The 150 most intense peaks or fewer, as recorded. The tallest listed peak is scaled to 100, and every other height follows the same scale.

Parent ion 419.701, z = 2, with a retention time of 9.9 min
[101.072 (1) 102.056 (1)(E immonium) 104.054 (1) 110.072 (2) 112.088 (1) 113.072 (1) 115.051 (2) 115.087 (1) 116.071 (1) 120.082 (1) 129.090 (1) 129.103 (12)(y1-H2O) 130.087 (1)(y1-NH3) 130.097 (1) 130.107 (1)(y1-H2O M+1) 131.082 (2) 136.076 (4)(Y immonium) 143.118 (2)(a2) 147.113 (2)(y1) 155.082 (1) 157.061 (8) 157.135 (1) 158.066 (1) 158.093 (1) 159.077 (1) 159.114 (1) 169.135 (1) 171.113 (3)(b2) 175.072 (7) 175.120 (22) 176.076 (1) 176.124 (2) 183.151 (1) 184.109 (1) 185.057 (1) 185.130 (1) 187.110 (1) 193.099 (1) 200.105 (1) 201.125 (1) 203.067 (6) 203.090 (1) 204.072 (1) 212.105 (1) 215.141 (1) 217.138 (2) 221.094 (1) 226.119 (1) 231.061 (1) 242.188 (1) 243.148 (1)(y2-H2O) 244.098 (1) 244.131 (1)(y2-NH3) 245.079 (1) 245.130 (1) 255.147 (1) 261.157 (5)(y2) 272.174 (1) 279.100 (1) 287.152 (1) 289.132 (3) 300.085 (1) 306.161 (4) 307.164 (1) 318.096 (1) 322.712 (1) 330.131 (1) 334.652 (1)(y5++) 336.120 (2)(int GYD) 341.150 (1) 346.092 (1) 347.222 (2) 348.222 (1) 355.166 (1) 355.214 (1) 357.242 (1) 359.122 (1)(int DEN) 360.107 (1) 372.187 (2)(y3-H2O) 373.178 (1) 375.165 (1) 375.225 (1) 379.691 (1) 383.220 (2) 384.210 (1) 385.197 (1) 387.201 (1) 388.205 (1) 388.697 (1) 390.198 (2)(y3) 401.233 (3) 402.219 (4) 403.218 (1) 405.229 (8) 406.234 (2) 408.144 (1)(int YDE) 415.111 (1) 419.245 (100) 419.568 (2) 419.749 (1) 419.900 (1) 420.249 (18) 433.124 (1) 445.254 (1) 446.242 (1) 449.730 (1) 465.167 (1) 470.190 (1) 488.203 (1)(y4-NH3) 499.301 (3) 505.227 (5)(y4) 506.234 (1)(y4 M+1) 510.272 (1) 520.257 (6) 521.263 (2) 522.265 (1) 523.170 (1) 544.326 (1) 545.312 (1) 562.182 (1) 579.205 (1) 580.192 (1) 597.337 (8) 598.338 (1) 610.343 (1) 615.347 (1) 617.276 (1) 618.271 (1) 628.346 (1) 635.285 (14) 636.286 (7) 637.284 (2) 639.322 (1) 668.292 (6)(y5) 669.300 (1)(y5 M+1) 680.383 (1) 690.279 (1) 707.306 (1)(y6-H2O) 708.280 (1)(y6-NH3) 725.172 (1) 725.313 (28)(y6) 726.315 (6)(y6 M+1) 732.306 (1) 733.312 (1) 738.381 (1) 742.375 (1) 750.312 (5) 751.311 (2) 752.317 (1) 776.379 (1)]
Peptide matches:
- IGYDENK (confident, 99%)
PTMs: none
Calculated mass: 837.3868 Da
Explained intensity: 22%
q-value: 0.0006
Protein's organism: Methanococcus maripaludis
Stretches of unproven order: none
Another precursor seems to contribute: SDDDVMR (2+), giving 175.120 y1, 203.067 b2, 306.161 y2, 318.096 b3, 405.229 y3, 433.124 b4, 520.257 y4, 635.285 y5, 750.312 y6

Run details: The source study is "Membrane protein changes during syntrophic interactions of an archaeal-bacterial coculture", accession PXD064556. The study covers Nitratidesulfovibrio vulgaris str. Hildenborough and Methanococcus maripaludis S2. Conditions of this sample: material: whole cells; medium: CCMA medium, anaerobic, 37 °C; time: stationary phase. The proteins had been digested by trypsin. Mass spectrometer: Orbitrap Exploris 480. Fragmentation method: HCD.